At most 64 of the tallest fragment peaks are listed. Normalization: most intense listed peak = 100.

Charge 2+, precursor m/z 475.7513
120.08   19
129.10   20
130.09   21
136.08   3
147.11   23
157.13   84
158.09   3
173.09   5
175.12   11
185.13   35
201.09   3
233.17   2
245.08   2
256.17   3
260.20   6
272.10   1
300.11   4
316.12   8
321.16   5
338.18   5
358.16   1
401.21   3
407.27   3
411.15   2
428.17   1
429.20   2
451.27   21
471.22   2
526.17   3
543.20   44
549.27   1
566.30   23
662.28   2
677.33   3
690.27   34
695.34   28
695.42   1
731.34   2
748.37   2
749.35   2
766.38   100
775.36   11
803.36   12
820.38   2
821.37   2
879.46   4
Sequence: ALAEDLYR
P(correct): 0.99
Alternative assignments: none
Calculated monoisotopic mass: 949.4869 Da | Share of listed intensity explained: 62% | Cleavages seen: 7 of 7 | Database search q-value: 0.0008 | Source protein: glutamine--fructose-6-phosphate transaminase (isomerizing) (LOC113492741, A0A7E5VD55) | Position in protein: 522-529 | Protein's organism: Trichoplusia ni
Peak identities: 136.08 (imm Y), 157.13 (a2), 158.09 (y1-NH3), 173.09 (int(AE-CO)), 175.12 (y1), 185.13 (b2), 201.09 (int(AE)), 245.08 (int(ED)), 256.17 (b3), 316.12 (int(AED)), 321.16 (y2-NH3), 338.18 (y2), 358.16 (int(EDL)), 429.20 (int(LAED)), 451.27 (y3), 549.27 (y4-NH3), 566.30 (y4), 677.33 (y5-H2O), 695.34 (y5), 748.37 (y6-H2O), 749.35 (y6-NH3), 766.38 (y6), 879.46 (y7)

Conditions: Organism: Trichoplusia ni. Experimental condition: strain: High Five cells; material: purified recombinant human UBR4/KCMF1/CALM1 complex with copurified insect proteins; extract: HisTrap affinity and size-exclusion purification. Enzymatic digestion was performed using trypsin. Spectra were recorded on Orbitrap Exploris 480 using HCD fragmentation.